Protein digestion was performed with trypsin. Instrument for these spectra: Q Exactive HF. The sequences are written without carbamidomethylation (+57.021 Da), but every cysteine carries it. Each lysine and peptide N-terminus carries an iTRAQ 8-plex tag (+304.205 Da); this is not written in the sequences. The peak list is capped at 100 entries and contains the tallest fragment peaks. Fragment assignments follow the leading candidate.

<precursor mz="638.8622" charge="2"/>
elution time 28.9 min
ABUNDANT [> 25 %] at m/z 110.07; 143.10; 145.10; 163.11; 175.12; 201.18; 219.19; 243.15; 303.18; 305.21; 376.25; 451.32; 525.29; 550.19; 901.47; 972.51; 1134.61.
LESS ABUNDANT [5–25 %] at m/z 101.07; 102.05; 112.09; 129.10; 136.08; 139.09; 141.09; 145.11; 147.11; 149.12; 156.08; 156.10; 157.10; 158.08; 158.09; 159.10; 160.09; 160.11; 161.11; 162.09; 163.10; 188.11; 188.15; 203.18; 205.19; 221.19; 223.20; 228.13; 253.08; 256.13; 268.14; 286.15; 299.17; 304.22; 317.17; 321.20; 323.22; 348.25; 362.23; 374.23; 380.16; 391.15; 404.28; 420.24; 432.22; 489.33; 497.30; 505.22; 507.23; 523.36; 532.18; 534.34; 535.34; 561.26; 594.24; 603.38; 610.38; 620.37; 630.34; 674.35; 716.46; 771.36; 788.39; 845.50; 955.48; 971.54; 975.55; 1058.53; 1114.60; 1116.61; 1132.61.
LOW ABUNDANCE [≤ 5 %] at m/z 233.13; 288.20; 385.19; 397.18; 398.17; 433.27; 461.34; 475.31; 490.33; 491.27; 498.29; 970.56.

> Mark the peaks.
b1 at 376.25, y2 at 303.18, y1 at 175.12, y7 at 901.47, y6 at 788.39, b3 at 603.38, y3 at 432.22, b2 at 489.33, y2-NH3 at 286.15, y1-NH3 at 158.09, b5 at 845.50, b4 at 716.46, precursor-NH3++ at 630.34, y5 at 674.35, y6-NH3 at 771.36, Imm-R-NH3 at 112.09, y4 at 561.26, Imm-E at 102.05, a1 at 348.25, Imm-Q at 101.07, a2 at 461.34

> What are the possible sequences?
1. AINLEEQR, probability 0.99

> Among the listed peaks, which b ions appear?
b1, b2, b3, b4 and b5.

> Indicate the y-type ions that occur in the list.
y1, y2, y3, y4, y5, y6 and y7.

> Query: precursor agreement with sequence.
From the calculated m/z, 638.8618, an error of +0.7 ppm follows.

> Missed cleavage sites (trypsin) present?
No missed cleavages.